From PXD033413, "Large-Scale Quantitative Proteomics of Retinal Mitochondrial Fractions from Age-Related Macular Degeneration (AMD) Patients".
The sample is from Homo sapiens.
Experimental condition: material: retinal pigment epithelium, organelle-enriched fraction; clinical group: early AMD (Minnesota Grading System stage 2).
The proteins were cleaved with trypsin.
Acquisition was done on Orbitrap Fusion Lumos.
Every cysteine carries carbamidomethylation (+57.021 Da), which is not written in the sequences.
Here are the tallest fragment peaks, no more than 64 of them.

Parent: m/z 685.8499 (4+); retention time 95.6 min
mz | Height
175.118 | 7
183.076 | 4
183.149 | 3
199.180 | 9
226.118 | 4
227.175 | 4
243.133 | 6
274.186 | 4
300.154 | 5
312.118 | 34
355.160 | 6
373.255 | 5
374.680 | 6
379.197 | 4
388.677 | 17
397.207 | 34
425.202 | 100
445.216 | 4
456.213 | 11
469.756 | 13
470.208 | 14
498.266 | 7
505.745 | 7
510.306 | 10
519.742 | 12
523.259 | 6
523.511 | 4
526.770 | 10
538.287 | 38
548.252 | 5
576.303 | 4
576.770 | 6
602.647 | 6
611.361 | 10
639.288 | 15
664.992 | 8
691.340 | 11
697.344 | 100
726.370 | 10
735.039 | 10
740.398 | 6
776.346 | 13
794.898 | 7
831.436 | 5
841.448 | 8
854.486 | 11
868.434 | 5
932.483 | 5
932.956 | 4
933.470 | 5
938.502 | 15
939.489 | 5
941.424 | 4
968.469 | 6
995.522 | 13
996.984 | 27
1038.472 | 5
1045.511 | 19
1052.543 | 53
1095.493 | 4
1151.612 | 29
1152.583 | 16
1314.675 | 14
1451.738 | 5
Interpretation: [-17.0265]-QAELLLPGAEFHHYVGGPTETHVVR
P(correct): 99%
PTMs: cyclisation to pyroglutamate on the N-terminus; Calculated mass: 2739.3769 Da; Precursor error: -2.3 ppm; Bonds covered: 22 of 24; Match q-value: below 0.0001; Observed mass: 2739.370 Da; Order not shown by the fragments: Q1-A2, T21-H22
Ions assigned:
m/z 175.118: y1
m/z 274.186: y2
m/z 373.255: y3
m/z 611.361: y5
m/z 740.398: y6
m/z 841.448: y7
m/z 938.502: y8
m/z 469.756: y8++
m/z 995.522: y9
m/z 498.266: y9++
m/z 1052.543: y10
m/z 526.770: y10++
m/z 1151.612: y11
m/z 576.303: y11++
m/z 1314.675: y12
m/z 1451.738: y13
m/z 726.370: y13++
m/z 794.898: y14++
m/z 868.434: y15++
m/z 932.956: y16++
m/z 968.469: y17++
m/z 996.984: y18++
m/z 664.992: y18+++
m/z 1045.511: y19++
m/z 697.344: y19+++
m/z 735.039: y20+++
m/z 183.076: b2
m/z 312.118: b3
m/z 425.202: b4
m/z 538.287: b5
m/z 1152.583: b11
m/z 397.207: a4
m/z 199.180: LL-CO internal
m/z 226.118: PGA internal
m/z 227.175: LL internal
m/z 243.133: EL internal
m/z 355.160: PGAE internal
m/z 639.288: PGAEFH internal